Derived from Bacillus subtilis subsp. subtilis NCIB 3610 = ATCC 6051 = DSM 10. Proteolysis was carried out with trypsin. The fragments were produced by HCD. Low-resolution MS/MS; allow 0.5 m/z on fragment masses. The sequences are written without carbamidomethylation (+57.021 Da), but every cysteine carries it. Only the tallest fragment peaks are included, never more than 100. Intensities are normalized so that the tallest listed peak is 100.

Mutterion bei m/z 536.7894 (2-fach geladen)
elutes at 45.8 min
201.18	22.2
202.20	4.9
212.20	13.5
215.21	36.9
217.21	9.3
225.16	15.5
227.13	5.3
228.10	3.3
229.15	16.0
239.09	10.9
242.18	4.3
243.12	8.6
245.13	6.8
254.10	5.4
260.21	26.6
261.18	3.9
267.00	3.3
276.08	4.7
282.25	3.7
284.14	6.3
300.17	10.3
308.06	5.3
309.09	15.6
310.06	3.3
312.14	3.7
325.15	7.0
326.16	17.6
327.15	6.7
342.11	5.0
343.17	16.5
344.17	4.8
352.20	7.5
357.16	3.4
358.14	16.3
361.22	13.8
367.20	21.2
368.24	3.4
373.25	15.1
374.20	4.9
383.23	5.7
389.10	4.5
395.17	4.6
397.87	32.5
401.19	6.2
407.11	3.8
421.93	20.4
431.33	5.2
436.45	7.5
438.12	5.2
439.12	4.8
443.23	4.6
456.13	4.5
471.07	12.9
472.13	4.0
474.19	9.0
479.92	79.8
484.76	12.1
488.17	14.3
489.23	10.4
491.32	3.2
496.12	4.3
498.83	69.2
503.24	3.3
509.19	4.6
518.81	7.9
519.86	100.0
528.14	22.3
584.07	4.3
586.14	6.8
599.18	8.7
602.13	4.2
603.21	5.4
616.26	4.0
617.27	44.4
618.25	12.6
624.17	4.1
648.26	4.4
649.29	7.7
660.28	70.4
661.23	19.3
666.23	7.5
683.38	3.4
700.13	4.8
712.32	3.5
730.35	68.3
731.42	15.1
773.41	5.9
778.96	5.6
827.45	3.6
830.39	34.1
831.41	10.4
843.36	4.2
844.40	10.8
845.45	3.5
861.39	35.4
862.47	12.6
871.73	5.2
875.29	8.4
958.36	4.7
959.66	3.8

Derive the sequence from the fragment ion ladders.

For precursor m/z 536.7894 and charge 2+: neutral mass 1071.564 Da.

In the y series, reading runs from the C-terminus and begins at water plus a proton (19.018):
y2 260.21: +241.19 = a gap that fits K/Q + L/I (order open)
y3 373.25: +113.04 = L/I
y4 488.17: +114.92 = D
y5 617.27: +129.10 = E
y6 730.35: +113.08 = L/I
y7 861.39: +131.04 = M
y8 958.36: +96.97 = P
From the last y ion to the whole peptide (MH+): 114.21 = N

b series, reading in from the N-terminus, initial value a proton (1.007):
b 343.17: +342.16 = a gap that fits R + W (order open)
b 456.13: +112.96 = L/I
b 700.13: +244.00 = a gap that fits D + E, or F + P, or L/I + M, or M(+15.99) + P (order open)
Difference between MH+ less water and the last b ion: 354.43 = unidentified residues

Sequence with mass gaps: NPMLEDL[gap 241.19]. L = Leu or Ile.

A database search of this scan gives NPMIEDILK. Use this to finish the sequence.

241.19 = LK (calculated 241.179)
Whole peptide: calculated 1071.563 Da, measured 1071.564.

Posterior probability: 0.99
What each peak is: 260.21 (y2), 373.25 (y3), 488.17 (y4), 617.27 (y5), 309.09 (y5^2+), 730.35 (y6), 861.39 (y7), 958.36 (y8), 479.92 (y8^2+), 343.17 (b3), 456.13 (b4), 700.13 (b6), 243.12 (y2-NH3), 712.32 (y6-H2O), 843.36 (y7-H2O), 844.40 (y7-NH3), 325.15 (b3-H2O), 326.16 (b3-NH3), 438.12 (b4-H2O), 374.20 (y3 M+1), 618.25 (y5 M+1), 731.42 (y6 M+1), 845.45 (y7-NH3 M+1), 862.47 (y7 M+1)